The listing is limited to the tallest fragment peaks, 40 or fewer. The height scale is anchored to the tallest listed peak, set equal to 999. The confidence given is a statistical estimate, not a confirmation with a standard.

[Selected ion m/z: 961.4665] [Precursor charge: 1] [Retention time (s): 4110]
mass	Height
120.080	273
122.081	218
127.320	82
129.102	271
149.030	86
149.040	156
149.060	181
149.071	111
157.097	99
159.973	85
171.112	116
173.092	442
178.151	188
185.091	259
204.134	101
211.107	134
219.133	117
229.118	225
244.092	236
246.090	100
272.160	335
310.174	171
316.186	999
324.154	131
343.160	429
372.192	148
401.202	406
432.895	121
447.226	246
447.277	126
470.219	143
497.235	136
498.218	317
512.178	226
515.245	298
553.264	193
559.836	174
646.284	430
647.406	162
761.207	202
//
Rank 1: TAVENMPSL
Confidence: 99%
Other possibilities: none
Calculated monoisotopic mass: 960.4586 Da; Precursor mass error: +0.6 ppm; Cleavages seen: 6 of 8; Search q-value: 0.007; From protein: Fatty acid synthase (FASN, P49327); Protein positions: 1230-1238; Species: Homo sapiens; Precursor neutral mass: 960.459 Da; Order not fixed by the main ion series: T1-A2, S8-L9
Interpreted peaks: y3 316.19; b2 173.09; b6 646.28; internal-VEN 343.16; b4 401.20; b3 272.16; b5-NH3 498.22; b5 515.25; internal-PS 185.09; y4 447.23; internal-EN 244.09; internal-VE 229.12; b5-H2O 497.24; internal-VE-H2O 211.11; y2 219.13; internal-AV 171.11; internal-NM 246.09; internal-PS-CO 157.10

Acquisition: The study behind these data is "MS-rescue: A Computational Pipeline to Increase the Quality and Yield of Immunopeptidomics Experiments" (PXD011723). Sample organism: Homo sapiens. The peptides under study were measured in the absence of a protease digestion step. The peptides were measured on Orbitrap Fusion Lumos.